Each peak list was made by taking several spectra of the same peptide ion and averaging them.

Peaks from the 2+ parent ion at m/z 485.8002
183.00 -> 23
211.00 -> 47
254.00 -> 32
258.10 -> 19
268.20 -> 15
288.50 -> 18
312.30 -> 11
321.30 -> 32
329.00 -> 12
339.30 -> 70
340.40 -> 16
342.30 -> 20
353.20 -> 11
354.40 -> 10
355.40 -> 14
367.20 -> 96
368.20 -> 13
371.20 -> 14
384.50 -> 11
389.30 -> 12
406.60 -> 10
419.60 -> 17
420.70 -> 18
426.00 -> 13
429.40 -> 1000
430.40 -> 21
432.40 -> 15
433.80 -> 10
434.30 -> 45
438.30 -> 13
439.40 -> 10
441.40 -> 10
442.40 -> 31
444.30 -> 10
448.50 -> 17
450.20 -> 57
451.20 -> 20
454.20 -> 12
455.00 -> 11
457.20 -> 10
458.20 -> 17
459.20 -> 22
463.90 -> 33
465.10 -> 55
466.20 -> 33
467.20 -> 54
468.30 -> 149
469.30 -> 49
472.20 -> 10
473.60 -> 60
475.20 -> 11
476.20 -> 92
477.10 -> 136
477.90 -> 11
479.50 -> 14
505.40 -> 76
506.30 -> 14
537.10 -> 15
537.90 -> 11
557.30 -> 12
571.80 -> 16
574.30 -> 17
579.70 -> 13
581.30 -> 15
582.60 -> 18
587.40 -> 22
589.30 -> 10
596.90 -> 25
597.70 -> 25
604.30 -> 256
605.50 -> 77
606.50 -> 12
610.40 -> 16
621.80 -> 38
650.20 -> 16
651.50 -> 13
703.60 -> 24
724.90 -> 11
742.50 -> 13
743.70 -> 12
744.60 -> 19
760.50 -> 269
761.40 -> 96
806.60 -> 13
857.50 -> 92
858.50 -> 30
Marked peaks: y3 at 321.30 | y4 at 434.30 | y5 at 505.40 | y6 at 604.30 | y7 at 703.60 | y8 at 760.50 | y9 at 857.50 | y9++ at 429.40 | b2 at 211.00 | b4 at 367.20 | y6-NH3 at 587.40 | a2 at 183.00 | a4 at 339.30 | p-H2O++ at 477.10 | b4 13C at 368.20 | y5 13C at 506.30 | y8 13C at 761.40 | y9 13C at 858.50
Peptide call: LPGVVALSSK
Assignment confidence: 99%
Modifications: none; Elemental formula: C44H79N11O13; Backbone bonds with an ion: 7 of 9; Source protein: Phosphoglycerate kinase (pgk1, O60101); Protein's organism: Schizosaccharomyces pombe; Residues whose order the peaks leave open: S8-K10

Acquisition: The sample analysed here came from Schizosaccharomyces pombe. MS/MS fragmentation: CID. Expect fragment mass errors of up to 0.5 m/z.